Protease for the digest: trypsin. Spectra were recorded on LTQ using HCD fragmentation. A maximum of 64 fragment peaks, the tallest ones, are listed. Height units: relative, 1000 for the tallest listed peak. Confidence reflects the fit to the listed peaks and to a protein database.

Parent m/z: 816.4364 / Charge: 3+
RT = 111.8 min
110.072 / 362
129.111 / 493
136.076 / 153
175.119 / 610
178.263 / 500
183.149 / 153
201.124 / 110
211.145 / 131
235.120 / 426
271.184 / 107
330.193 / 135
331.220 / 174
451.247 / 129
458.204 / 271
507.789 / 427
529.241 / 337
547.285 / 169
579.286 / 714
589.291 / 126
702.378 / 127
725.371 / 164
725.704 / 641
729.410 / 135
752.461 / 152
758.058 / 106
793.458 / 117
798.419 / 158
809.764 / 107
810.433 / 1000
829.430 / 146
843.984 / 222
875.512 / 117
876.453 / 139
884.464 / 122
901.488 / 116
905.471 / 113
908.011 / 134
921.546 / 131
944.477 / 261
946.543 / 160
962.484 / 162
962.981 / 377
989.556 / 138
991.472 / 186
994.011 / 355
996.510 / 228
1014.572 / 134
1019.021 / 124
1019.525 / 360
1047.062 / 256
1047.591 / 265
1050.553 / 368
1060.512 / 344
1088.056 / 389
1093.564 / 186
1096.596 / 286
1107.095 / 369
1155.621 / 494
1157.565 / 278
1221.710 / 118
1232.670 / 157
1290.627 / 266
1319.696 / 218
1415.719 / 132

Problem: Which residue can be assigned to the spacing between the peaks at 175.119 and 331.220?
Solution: gap=156.101; residue=arginine (R); residue mass=156.101

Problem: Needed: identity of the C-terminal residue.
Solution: Arginine, R.

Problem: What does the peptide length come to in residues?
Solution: The peptide has 22 residues.

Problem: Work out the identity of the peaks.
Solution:
175.119	y1
331.220	y2
901.488	y8
451.247	y8 2+
1014.572	y9
507.789	y9 2+
829.430	y15 2+
944.477	y17 2+
994.011	y18 2+
1050.553	y19 2+
1107.095	y20 2+
1155.621	y21 2+
235.120	b2
884.464	y8-NH3
330.193	b3-H2O
1415.719	b13-H2O
810.433	parent-H2O 3+
110.072	imm(H)

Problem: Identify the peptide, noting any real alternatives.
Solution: HPIIVTEAEQTVDIPVASTDRR, probability 99%

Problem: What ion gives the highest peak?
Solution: The peak at m/z 810.433 is the ion parent-H2O 3+, which here means the whole peptide after loss of water.

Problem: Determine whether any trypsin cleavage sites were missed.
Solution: n = 1; after R21.

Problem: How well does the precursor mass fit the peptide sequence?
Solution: The m/z calculates to 816.4345, so the error is +2.4 ppm.

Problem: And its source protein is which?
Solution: Pilus assembly protein (cpaD, Q2KDQ6), residues 48 to 69.